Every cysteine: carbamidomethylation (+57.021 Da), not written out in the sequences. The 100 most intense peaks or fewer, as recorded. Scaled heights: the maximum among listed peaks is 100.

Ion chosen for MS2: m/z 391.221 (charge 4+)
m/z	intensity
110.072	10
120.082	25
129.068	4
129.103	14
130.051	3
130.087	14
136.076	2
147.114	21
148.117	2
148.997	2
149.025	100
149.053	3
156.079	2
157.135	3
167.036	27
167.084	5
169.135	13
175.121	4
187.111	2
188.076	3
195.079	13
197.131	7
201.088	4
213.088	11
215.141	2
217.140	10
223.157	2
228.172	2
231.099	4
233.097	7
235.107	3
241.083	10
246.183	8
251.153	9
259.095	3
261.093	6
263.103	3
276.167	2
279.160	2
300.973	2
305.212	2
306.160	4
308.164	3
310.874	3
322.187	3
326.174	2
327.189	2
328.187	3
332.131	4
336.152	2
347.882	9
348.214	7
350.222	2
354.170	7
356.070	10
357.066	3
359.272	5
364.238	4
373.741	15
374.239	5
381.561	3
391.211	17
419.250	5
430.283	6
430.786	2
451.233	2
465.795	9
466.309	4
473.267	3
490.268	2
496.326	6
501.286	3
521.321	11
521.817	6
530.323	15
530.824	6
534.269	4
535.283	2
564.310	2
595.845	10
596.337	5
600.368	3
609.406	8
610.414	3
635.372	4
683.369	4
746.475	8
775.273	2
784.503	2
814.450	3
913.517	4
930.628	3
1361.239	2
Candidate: EELMEALHLHLVK
Certainty: high
PTMs: none; Elemental formula: C70H116N18O20S; Monoisotopic mass: 1560.8334 Da; Explained intensity: 35%; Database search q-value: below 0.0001; Taxon: Homo sapiens; Measured neutral mass: 1560.855 Da; Residues whose order the peaks leave open: none
Peak identities: 147.114 is y1 | 530.323 is y9(2+) | 373.741 is y6(2+) | 129.103 is y1-18 | 130.087 is y1-17 | 521.321 is y9-18(2+) | 595.845 is y10(2+) | 241.083 is b2-18 | 110.072 is imm. H | 465.795 is y8(2+) | 746.475 is y6 | 246.183 is y2 | 609.406 is y5 | 354.170 is b3-18 | 496.326 is y4 | 530.824 is y9(2+) 13C | 430.283 is y7(2+) | 374.239 is y6(2+) 13C | 359.272 is y3 | 231.099 is a2 | 364.238 is int. LHL | 332.131 is int. MEA | 259.095 is b2 | 310.874 is y8(3+) | 610.414 is y5 13C | 451.233 is int. EALH | 430.786 is y7(2+) 13C | 148.117 is y1 13C | 305.212 is y5(2+) | 350.222 is int. HLV | 228.172 is y2-18

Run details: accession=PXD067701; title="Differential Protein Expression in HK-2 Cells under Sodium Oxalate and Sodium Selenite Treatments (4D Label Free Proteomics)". Species of origin: Homo sapiens. Sample conditions: strain: HK-2; material: cells; treatment: sodium oxalate. Enzyme: trypsin. Instrument: Q Exactive, HCD.